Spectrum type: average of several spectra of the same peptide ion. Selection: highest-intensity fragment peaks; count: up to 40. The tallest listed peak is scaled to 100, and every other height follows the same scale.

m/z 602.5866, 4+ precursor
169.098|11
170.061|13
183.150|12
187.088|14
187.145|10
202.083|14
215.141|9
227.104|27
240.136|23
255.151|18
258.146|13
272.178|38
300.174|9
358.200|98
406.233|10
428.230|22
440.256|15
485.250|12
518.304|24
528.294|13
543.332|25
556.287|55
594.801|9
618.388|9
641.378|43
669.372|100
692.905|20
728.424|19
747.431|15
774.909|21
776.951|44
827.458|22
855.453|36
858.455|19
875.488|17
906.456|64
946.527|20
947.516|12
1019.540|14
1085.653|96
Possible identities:
* RAEQAIWPADALPGIRPLFASK	highly likely
Modified residues: none
Elemental formula: C111H175N31O29
Monoisotopic mass: 2406.3172 Da
Matched intensity: 55%
What each peak is:
169.098: int PA
272.178: int IW-28
300.174: int IW
428.230: b7^2
485.250: b4
518.304: y15^3
528.294: a5
543.332: y10^2
556.287: b5
641.378: a6
669.372: b6
692.905: y13^2
728.424: y14^2
776.951: y15^2
827.458: a7
855.453: b7
1085.653: y10

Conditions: Species: Escherichia coli. Fragmentation technique: HCD.